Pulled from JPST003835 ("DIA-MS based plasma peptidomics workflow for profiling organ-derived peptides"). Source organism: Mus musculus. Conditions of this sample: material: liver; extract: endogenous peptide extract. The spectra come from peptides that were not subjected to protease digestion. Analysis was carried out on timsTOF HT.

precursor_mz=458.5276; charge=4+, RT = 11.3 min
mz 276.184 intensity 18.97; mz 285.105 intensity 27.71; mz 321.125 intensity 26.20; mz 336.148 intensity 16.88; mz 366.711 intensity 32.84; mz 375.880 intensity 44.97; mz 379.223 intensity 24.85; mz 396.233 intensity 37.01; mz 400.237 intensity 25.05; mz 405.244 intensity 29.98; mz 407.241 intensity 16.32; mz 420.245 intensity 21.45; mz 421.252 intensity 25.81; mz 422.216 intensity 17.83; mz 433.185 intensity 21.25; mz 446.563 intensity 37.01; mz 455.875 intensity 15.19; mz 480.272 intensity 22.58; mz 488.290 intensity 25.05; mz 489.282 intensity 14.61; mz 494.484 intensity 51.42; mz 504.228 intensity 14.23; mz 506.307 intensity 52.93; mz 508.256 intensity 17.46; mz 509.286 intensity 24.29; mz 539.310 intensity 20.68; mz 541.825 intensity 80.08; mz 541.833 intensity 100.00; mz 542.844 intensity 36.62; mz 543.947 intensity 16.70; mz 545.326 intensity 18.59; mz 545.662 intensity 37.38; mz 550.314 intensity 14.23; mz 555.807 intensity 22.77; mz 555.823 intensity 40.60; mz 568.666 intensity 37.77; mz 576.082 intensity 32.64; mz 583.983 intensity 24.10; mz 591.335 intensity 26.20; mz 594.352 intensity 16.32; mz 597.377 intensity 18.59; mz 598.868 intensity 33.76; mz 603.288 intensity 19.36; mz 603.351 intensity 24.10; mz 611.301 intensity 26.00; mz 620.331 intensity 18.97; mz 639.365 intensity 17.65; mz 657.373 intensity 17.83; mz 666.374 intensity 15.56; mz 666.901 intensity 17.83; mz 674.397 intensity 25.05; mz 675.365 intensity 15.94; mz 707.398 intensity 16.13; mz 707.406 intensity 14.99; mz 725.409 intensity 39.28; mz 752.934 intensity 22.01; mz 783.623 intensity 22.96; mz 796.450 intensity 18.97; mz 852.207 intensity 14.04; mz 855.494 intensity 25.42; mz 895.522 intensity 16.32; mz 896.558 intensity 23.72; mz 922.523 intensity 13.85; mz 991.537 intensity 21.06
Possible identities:
- KAKNGHLAVVAPRLNSR - 0.90
Formula: C79H139N29O21
Cleavages seen: 7 of 16
Organism: Mus musculus
Neutral mass: 1830.081 Da
Stretches of unproven order: K1-G5, H6-L7, L14-R17
Ions assigned: 366.711 b7-NH3++, 396.233 b12+++, 407.241 y7++, 421.252 internal-HLAV, 422.216 internal-NGHL, 489.282 y4, 506.307 y9++, 541.825 y10++, 545.326 b11++, 666.901 y12++, 725.409 y6-NH3, 796.450 y7-NH3, 895.522 y8-NH3